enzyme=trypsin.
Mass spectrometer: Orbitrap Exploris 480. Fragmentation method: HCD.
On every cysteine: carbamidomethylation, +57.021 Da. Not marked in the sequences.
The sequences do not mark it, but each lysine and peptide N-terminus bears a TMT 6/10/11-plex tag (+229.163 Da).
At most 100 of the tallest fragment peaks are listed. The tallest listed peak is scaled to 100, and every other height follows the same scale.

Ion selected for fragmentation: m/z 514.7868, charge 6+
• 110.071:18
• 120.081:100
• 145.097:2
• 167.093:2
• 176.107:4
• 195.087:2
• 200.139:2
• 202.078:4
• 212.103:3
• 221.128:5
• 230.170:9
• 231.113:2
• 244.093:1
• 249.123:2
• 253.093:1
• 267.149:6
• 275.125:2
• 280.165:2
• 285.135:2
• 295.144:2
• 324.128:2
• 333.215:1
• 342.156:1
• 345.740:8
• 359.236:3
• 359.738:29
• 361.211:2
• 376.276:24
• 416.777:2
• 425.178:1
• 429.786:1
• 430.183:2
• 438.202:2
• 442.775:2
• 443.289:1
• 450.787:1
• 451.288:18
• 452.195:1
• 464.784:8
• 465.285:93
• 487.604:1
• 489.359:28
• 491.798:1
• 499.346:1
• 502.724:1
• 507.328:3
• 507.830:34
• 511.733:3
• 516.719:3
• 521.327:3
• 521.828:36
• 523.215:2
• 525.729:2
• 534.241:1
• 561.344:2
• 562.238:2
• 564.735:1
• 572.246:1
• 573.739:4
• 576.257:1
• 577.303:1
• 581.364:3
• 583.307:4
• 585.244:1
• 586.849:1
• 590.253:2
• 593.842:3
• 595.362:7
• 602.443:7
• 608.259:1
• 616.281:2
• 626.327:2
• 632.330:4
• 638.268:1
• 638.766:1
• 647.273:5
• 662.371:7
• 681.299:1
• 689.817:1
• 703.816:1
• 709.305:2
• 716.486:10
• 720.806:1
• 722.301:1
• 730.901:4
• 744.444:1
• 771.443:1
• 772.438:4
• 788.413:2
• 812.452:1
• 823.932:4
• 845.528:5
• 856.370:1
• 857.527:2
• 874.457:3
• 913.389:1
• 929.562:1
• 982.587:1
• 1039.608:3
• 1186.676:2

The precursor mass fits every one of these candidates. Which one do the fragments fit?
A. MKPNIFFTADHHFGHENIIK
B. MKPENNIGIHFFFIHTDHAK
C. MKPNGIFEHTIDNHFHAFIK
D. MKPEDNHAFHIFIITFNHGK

A. b and y ion matches: 25 for A, 3 for B, 6 for C and 3 for D.

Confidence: high
What each peak is:
y(1) 376.276
y(2) 489.359
y(3) 602.443
y(4) 716.486
y(5) 845.528
y(6) 982.587
y(6)++ 491.798
y(7) 1039.608
y(8) 1186.676
y(8)++ 593.842
y(9)++ 662.371
y(10)++ 730.901
y(10)+++ 487.604
y(11)++ 788.413
y(12)++ 823.932
y(13)++ 874.457
y(13)+++ 583.307
y(14)+++ 632.330
b(1) 361.211
b(2)++ 359.738
b(4) 929.562
b(4)++ 465.285
b(5)++ 521.828
b(6)++ 595.362
b(10)++ 812.452
b(6)-NH3++ 586.849
a(1) 333.215
internal GH-CO 167.093
internal GH 195.087
internal PN 212.103
internal FT-CO 221.128
internal FT-H2O 231.113
internal EN 244.093
internal FT 249.123
internal DH 253.093
internal FF-CO 267.149
internal HH 275.125
internal HF 285.135
internal FF 295.144
internal ADH 324.128
internal HFG 342.156
internal TADH 425.178
H immonium 110.071
F immonium 120.081
intact tag 230.170